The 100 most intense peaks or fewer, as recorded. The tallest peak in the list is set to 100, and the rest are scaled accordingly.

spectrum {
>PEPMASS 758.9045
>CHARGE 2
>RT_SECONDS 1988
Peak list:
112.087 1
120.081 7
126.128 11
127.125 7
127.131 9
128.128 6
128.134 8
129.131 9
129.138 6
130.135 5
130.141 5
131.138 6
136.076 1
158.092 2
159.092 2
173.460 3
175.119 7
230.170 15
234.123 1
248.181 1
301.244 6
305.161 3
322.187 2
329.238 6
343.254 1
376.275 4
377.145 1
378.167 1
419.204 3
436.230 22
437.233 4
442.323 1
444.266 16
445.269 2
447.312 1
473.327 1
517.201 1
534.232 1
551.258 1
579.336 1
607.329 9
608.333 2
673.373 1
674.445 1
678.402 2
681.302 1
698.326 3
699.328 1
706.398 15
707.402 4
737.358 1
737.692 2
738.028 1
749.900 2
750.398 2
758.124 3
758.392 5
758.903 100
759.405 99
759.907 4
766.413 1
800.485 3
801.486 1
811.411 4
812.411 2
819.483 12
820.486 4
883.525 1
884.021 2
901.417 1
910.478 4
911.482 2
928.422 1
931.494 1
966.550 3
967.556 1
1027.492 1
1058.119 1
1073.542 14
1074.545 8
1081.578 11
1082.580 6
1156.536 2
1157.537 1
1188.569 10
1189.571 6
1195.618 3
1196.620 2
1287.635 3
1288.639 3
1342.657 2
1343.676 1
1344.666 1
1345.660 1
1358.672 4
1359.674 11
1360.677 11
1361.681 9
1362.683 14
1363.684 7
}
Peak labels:
175.119,y1
322.187,y2
436.230,y3
551.258,y4
698.326,y5
811.411,y6
910.478,y7
1073.542,y8
1188.569,y9
329.238,b1
444.266,b2
607.329,b3
706.398,b4
819.483,b5
966.550,b6
1081.578,b7
1195.618,b8
158.092,y1-NH3
305.161,y2-NH3
419.204,y3-NH3
534.232,y4-NH3
681.302,y5-NH3
301.244,a1
579.336,a3
678.402,a4
749.900,parent-H2O^2
758.903,parent^2
377.145,internal FDN
378.167,internal DYV
112.087,immonium R-NH3
120.081,immonium F
136.076,immonium Y
230.170,whole tag
126.128,reporter
127.125,reporter
127.131,reporter
128.128,reporter
128.134,reporter
129.131,reporter
129.138,reporter
130.135,reporter
130.141,reporter
131.138,reporter
437.233,y3 13C
445.269,b2 13C
608.333,b3 13C
699.328,y5 13C
707.402,b4 13C
750.398,parent-H2O^2 13C
759.405,parent^2 13C
759.907,parent^2 13C2
812.411,y6 13C
820.486,b5 13C
911.482,y7 13C
967.556,b6 13C
1074.545,y8 13C
1082.580,b7 13C
1189.571,y9 13C
1196.620,b8 13C
Rank 1: [+229.1629]-VDYVIFDNFR (prob. 99%)
Modifications: a TMT 6/10/11-plex tag on the N-terminus
Elemental formula: C69[13C]4H106N15[15N]O19
Calculated mass: 1515.7925 Da
Precursor mass error: +1.3 ppm
Share of listed intensity explained: 82%
Cleavages seen: 9 of 9
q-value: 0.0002
From protein: Protein FAM187B (FAM187B, Q17R55)
Position in protein: 213-222
Order taken from the database: none

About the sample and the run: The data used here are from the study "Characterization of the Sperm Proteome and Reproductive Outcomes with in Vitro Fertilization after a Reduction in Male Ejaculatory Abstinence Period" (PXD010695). Species of origin: Homo sapiens. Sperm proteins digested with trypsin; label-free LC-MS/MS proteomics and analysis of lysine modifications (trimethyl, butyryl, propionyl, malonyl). Recorded for this sample: material: sperm from semen; clinical group: normal. Peptides were produced with trypsin as the protease. Acquisition: HCD on Orbitrap Fusion.